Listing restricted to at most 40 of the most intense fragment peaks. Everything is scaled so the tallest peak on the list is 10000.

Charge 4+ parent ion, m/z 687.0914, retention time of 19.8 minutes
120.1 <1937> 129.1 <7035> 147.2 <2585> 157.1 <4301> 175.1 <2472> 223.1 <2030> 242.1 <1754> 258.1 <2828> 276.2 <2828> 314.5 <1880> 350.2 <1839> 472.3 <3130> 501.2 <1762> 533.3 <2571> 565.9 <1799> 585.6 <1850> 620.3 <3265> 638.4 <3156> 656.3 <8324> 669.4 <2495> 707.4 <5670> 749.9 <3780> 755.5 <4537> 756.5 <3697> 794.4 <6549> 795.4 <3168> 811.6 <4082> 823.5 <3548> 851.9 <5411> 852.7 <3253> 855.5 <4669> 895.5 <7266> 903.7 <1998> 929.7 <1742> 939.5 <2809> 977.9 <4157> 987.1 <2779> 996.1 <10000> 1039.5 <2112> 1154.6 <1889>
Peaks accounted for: 147.2 = y1 | 276.2 = y2 | 533.3 = y5 | 620.3 = y6 | 707.4 = y7 | 794.4 = y8 | 895.5 = y9 | 1039.5 = y11 | 1154.6 = y12 | 749.9 = y15^2 | 823.5 = y16^2 | 851.9 = y17^2 | 996.1 = y21^2 | 656.3 = b6 | 755.5 = b7 | 129.1 = y1-18 | 987.1 = y21-18^2 | 638.4 = b6-18 | 157.1 = a2 or b3^2 | 120.1 = Imm-F | 795.4 = y8 iso1
Proposed peptides:
- ALKETLVGGSSGFSKEN[Deamidated]GSTSSSSAVEK [95%]
Formula: C114H189N31O47; Precursor mass error: +0.5 ppm; Cleavages seen: 14 of 27; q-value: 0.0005; Neutral mass: 2744.336 Da

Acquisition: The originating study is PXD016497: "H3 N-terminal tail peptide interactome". Taxonomy: Xenopus laevis. Conditions of this sample: material: egg extract; extract: biotinylated H3.3 N-terminal tail peptide pull-down, streptavidin beads. The protease used was trypsin. The instrument in this experiment was Orbitrap Fusion; ions were fragmented by HCD. Fragment m/z values are accurate only to about 0.5.